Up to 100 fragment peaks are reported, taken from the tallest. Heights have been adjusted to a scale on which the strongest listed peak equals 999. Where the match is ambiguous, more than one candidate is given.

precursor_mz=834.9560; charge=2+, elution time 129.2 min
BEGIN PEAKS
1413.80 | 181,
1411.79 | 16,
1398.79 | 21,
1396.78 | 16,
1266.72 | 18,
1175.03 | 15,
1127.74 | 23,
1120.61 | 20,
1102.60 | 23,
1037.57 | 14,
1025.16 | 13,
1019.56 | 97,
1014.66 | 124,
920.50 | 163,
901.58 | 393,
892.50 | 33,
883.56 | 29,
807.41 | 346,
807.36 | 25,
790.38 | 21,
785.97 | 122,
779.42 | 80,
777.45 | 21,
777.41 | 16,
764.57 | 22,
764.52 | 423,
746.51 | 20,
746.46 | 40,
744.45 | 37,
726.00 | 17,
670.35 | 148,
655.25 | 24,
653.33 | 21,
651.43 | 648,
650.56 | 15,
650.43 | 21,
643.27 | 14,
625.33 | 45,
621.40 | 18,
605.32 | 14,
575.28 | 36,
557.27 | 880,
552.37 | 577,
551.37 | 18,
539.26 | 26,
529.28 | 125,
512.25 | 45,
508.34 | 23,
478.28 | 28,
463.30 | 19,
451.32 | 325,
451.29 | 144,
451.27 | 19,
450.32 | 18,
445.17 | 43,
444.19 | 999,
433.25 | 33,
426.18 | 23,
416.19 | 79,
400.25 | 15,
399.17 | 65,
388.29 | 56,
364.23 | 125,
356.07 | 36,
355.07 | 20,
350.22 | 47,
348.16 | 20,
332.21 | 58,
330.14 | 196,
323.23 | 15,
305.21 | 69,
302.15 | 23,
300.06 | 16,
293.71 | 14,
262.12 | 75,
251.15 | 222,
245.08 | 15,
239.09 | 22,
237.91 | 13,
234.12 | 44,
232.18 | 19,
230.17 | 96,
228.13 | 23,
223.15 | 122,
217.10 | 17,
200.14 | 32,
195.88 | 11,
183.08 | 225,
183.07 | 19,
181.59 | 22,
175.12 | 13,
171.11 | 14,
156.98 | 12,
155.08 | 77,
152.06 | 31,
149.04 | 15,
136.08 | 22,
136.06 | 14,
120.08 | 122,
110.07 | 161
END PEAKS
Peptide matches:
#1 (ac)-S(ph)AFNLLHLVTK(tmtpro) (0.99)
Mods: acetylation on the N-terminus, phosphorylation on S1 and a TMTpro tag on K11 | Monoisotopic mass: 1667.8972 Da | Precursor error: +0.1 ppm | From protein: Methionine-R-sulfoxide reductase B3, mitochondrial (Msrb3, Q8BU85) | Residues: 69-79 | Neutral mass: 1667.897 Da
Matched peaks: 110.07 imm(H); 120.08 imm(F); 183.08 b2-H3PO4; 200.14 internal NL-CO; 223.15 internal LH-CO; 228.13 internal NL; 234.12 internal FN-CO; 251.15 internal LH; 262.12 internal FN; 305.21 intact tag; 330.14 b3-H3PO4; 350.22 internal HLV; 364.23 internal LLH; 444.19 b4-H3PO4; 451.27 internal HLVT; 451.29 y5^2; 451.32 y1; 463.30 internal LHLV; 478.28 internal NLLH; 552.37 y2; 557.27 b5-H3PO4; 621.40 y8^2; 651.43 y3; 655.25 b5; 670.35 b6-H3PO4; 746.51 y4-H2O; 764.52 y4; 785.97 prec-H3PO4^2; 807.41 b7-H3PO4; 883.56 y5-H2O; 901.58 y5; 920.50 b8-H3PO4; 1014.66 y6; 1019.56 b9-H3PO4; 1120.61 b10-H3PO4; 1127.74 y7

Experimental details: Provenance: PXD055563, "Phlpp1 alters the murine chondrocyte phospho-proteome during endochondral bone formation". Source organism: Mus musculus. The digesting enzyme was trypsin. Mass spectrometer used: Orbitrap Fusion Lumos.